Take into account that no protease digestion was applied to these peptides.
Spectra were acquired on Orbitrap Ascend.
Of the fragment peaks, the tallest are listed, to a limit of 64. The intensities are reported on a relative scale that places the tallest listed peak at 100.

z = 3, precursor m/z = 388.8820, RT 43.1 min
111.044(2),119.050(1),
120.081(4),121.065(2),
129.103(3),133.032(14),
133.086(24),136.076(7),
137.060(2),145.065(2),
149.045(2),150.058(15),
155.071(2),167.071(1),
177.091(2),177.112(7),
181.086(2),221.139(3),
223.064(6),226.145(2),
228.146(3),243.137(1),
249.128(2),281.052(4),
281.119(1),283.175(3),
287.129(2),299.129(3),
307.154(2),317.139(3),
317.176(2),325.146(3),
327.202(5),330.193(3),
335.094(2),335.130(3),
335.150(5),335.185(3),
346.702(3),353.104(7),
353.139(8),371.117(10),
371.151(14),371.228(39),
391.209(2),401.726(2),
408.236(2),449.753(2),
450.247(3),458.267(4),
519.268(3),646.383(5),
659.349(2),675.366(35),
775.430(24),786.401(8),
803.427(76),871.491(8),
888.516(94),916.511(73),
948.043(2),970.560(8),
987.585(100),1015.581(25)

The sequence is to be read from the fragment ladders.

Precursor record: m/z 388.8820 | charge 3+ | neutral mass 1163.624 Da.

b series, read from the N-terminus, beginning at a proton (1.007):
b2 228.146: +227.139 = maybe A + R, or L/I + N, or Q + V; order not shown
b3 391.209: +163.063 = Y
b4 519.268: +128.059 = Q
b5 675.366: +156.098 = R
b6 803.427: +128.061 = Q
b7 916.511: +113.084 = L/I
b8 1015.581: +99.070 = V
From the last b ion to the whole peptide (MH+ - H2O): 131.04 = M

Reading, N- to C-terminus: [gap 227.139]YQRQLVM (unresolved stretches are given as masses). L stands for leucine or isoleucine, which have the same mass.

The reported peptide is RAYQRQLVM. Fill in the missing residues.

227.139 Da is RA, whose residues add up to 227.138.
Whole peptide: calculated 1163.623 Da, measured 1163.624.

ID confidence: almost certain
Labelled peaks: {"imm. Y": 136.076, "y1": 150.058, "b2": 228.146, "y2": 249.128, "b3": 391.209, "b7-H2O^2": 449.753, "b7-NH3^2": 450.247, "b4": 519.268, "b5": 675.366, "a6": 775.430, "b6-NH3": 786.401, "b6": 803.427, "a7": 888.516, "b7": 916.511, "a8": 987.585, "b8": 1015.581}